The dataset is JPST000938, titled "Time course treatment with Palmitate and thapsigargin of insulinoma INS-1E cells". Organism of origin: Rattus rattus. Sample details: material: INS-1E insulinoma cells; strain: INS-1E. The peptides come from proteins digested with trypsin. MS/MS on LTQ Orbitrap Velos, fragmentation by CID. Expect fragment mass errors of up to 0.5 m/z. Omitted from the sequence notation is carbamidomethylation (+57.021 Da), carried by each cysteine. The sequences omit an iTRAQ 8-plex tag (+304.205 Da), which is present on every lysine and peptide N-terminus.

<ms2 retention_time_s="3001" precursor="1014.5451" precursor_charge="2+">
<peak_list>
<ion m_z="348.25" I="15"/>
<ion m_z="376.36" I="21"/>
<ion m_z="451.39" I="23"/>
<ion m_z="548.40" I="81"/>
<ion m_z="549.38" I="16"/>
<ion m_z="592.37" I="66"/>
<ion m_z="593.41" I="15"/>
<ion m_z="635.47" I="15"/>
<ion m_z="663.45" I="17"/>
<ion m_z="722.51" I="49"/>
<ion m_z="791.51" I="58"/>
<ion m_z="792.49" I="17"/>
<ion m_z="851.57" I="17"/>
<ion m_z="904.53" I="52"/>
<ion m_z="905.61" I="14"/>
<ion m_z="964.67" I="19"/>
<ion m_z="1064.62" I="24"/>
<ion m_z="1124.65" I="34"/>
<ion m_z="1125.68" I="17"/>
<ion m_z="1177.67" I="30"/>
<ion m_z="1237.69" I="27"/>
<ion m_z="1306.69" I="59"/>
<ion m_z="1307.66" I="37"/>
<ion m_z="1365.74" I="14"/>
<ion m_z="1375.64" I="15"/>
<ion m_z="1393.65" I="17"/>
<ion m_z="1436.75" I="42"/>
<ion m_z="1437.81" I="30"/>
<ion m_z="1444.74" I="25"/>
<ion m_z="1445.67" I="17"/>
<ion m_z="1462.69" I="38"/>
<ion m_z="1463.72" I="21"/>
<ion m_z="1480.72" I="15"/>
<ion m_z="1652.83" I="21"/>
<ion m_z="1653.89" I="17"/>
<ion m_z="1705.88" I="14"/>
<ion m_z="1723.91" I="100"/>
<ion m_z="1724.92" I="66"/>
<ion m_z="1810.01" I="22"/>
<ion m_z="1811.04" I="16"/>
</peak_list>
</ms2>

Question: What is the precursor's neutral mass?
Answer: Subtract 1.00728 from the m/z and multiply the result by 2: 2027.076 Da.

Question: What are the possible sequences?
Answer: {"ATDAQLCLESSPK": "99%"}

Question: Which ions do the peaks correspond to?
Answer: 348.25 (a1+), 376.36 (b1+), 451.39 (y1+), 548.40 (y2+), 549.38 (y2+ isotope), 592.37 (b3+), 593.41 (b3+ isotope), 635.47 (y3+), 663.45 (b4+), 722.51 (y4+), 791.51 (b5+), 792.49 (b5+ isotope), 851.57 (y5+), 904.53 (b6+), 905.61 (b6+ isotope), 964.67 (y6+), 1064.62 (b7+), 1124.65 (y7+), 1125.68 (y7+ isotope), 1177.67 (b8+), 1237.69 (y8+), 1306.69 (b9+), 1307.66 (b9+ isotope), 1365.74 (y9+), 1375.64 (b10-H2O+), 1393.65 (b10+), 1436.75 (y10+), 1437.81 (y10+ isotope), 1462.69 (b11-H2O+), 1480.72 (b11+), 1652.83 (y12+), 1653.89 (y12+ isotope)

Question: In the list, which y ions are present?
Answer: y1, y2, y3, y4, y5, y6, y7, y8, y9, y10 and y12.

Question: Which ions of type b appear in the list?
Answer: b1, b3, b4, b5, b6, b7, b8, b9, b10 and b11.